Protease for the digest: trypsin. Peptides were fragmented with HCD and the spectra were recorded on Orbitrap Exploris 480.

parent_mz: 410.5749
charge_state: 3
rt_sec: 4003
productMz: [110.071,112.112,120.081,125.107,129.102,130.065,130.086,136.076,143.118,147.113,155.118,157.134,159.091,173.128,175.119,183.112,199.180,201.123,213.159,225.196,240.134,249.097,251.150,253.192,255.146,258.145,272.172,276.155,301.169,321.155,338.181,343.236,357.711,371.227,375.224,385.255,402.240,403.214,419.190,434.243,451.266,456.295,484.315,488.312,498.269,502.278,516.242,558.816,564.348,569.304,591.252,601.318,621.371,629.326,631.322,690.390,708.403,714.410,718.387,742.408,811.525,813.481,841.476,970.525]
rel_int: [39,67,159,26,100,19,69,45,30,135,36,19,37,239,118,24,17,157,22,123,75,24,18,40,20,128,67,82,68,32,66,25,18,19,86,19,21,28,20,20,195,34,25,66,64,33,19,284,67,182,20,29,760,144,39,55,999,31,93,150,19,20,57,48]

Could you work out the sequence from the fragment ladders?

The neutral mass calculated from the precursor m/z 410.5749 and charge 3+ is 1228.703 Da.

y ions, from the C-terminus, starting at water plus a proton (19.018):
y1 147.113: +128.095 = K
y2 276.155: +129.042 = E
y3 375.224: +99.069 = V
y4 488.312: +113.088 = L/I
y 811.525: +323.213 = a gap (residues unknown)
The last y ion falls 418.19 short of MH+, which corresponds to a gap (residues unknown)

Take a proton (1.007) as the start and read the b series from the N-terminus:
b 419.190: +418.183 = a gap (residues unknown)
b 516.242: +97.052 = P
b 629.326: +113.084 = L/I
b 742.408: +113.082 = L/I

The steps fix (418.183 Da)PLLLVEK, where a mass stands for residues that they leave open. L = Leu or Ile.

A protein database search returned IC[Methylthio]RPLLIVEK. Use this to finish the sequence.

Gap 418.183 -> IC[Methylthio]R (418.182)
Whole peptide: calculated 1228.704 Da, measured 1228.703.

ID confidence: 99%
Peak identities: y9++ = 558.816, b6+ = 742.408, b5+ = 629.326, y1+ = 147.113, y2-H2O+ = 258.145, y1-H2O+ = 129.102, y3+ = 375.224, y2+ = 276.155, y1-NH3+ = 130.086, y4+ = 488.312, a6+ = 714.410, y8++ = 484.315, b3+ = 419.190, b4+ = 516.242, y7+ = 811.525
Further peaks fit a co-eluting peptide: HLTVFEVMPR, charge 3, m/z 410.22; its peaks: y1+ = 175.119, b2+ = 251.150, y2+ = 272.172, y3+ = 403.214, b4+ = 451.266, y4+ = 502.278, y5+ = 631.322